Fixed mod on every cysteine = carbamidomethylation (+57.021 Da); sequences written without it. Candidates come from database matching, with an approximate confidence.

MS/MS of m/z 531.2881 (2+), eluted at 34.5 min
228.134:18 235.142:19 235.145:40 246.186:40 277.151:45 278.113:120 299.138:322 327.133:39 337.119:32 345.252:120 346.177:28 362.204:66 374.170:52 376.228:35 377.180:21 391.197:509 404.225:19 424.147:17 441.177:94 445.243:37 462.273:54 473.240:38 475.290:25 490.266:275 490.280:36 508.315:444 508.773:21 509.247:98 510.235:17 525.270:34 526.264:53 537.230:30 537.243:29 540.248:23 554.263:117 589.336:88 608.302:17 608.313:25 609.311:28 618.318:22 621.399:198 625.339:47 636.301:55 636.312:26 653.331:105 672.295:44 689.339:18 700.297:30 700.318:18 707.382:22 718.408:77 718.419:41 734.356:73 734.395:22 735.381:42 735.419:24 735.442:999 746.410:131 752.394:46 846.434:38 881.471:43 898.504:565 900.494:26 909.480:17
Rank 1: YYNIYVVK (near certain, 99%)
Molecular formula: C53H76N10O13
Calculated monoisotopic mass: 1060.5593 Da
Precursor error: +2.2 ppm
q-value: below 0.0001
Assignments:
y2: 246.186
y3: 345.252
y4: 508.315
y5: 621.399
y6: 735.442
y7: 898.504
b2: 327.133
b3: 441.177
b4: 554.263
y6-NH3: 718.408
y7-NH3: 881.471
b3-NH3: 424.147
b4-NH3: 537.230
b5-NH3: 700.297
a2: 299.138
a4: 526.264
internal-NI: 228.134
internal-YN: 278.113
internal-YNI: 391.197
internal-IYVV: 475.290
internal-NIYV: 490.266

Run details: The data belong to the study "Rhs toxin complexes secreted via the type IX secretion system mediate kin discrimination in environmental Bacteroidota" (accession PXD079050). The sample derives from Chryseobacterium nematophagum. The sample: material: culture supernatant (secreted proteins); genotype: wild type; time: overnight culture; extract: TCA precipitation. Digestion protease: trypsin. The spectra were recorded on timsTOF HT.